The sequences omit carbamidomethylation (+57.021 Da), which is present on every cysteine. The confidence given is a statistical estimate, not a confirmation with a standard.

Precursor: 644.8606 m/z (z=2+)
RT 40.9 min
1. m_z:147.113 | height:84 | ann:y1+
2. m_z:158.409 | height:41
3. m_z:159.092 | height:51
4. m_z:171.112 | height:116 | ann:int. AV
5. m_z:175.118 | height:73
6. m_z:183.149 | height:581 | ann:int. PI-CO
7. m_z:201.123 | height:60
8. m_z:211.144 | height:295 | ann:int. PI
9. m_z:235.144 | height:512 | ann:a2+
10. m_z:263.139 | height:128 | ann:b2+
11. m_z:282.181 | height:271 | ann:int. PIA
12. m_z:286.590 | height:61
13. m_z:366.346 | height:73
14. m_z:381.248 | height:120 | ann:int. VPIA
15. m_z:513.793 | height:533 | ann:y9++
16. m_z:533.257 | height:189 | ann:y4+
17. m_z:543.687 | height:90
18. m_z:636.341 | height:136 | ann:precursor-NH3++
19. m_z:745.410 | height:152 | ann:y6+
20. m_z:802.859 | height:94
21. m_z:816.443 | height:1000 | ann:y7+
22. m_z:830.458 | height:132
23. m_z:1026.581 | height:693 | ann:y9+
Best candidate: YVPIAVLEEQK
P(correct): 0.99
Modifications: none
Mass error: -0.6 ppm
Intensity explained: 88%
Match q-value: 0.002
Measured neutral mass: 1287.707 Da

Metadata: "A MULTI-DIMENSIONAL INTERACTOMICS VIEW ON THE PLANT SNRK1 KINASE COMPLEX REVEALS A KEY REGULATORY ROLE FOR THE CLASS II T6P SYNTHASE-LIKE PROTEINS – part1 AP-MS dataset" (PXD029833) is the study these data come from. Sample source (organism): Arabidopsis thaliana. The proteins underwent trypsin digestion.